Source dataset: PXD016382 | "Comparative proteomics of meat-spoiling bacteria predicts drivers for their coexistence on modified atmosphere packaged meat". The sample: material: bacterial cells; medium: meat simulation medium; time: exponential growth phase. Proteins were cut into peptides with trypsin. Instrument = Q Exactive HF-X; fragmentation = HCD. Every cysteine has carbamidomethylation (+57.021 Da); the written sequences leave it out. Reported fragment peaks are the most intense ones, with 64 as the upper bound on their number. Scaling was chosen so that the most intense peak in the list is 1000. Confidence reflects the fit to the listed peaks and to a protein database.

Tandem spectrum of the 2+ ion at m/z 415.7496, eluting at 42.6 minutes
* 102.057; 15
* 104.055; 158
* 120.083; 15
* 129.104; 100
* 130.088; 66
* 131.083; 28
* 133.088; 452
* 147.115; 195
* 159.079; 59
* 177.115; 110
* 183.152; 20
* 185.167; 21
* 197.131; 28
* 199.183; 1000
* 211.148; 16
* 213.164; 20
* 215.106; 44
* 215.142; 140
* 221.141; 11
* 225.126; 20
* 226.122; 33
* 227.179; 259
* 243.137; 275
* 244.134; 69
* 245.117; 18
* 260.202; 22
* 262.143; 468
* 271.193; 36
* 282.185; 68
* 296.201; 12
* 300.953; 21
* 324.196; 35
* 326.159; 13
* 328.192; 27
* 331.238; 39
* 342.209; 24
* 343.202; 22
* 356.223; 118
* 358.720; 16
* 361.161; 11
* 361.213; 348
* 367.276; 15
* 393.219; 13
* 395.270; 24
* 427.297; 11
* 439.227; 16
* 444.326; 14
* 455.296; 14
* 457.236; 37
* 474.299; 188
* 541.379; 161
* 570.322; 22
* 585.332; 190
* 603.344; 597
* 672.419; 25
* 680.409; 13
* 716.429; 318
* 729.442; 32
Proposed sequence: TGMPIALK (confidence 90%)
Monoisotopic mass: 829.4732 Da
Precursor error: +13.8 ppm
Explained intensity: 15%
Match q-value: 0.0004
Neutral mass: 829.485 Da
Fragment ions: M immonium at 104.06, y1-H2O at 129.10, y1-NH3 at 130.09, a2 at 131.08, y1 at 147.12, b2 at 159.08, y2 at 260.20, y5(2+) at 271.19, y3 at 331.24, y4-NH3 at 427.30, y4 at 444.33, y5 at 541.38, y6 at 672.42, y7 at 729.44